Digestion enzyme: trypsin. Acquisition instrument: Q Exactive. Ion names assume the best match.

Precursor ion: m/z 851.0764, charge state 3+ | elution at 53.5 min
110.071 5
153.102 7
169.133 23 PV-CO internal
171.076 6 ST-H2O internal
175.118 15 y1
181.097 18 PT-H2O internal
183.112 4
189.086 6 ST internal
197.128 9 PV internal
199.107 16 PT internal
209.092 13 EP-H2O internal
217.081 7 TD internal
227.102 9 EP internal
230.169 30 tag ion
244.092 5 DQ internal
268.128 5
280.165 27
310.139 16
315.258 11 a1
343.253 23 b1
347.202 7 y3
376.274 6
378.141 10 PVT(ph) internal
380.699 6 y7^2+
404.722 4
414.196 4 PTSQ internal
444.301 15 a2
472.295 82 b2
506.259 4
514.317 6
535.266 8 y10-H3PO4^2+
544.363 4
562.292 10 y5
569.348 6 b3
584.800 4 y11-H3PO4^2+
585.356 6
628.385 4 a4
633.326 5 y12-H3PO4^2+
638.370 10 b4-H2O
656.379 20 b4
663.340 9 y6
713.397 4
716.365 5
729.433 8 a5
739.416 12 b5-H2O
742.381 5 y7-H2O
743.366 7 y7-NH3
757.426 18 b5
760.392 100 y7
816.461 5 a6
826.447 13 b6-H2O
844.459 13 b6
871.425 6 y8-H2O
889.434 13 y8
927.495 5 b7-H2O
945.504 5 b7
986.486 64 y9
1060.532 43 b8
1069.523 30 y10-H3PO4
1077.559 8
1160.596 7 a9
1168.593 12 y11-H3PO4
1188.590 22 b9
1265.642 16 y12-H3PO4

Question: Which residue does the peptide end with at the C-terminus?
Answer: R, that is, arginine.

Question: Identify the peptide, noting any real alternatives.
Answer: (tmt)-LEPSTSTDQPVT(ph)PEPTSQATR
ID confidence: 0.99

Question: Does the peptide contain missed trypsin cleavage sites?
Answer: Zero missed sites.

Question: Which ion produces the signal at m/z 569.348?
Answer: m/z: 569.348 | Ion: b3 | Description: the first 3 residues (LEP), charge 1+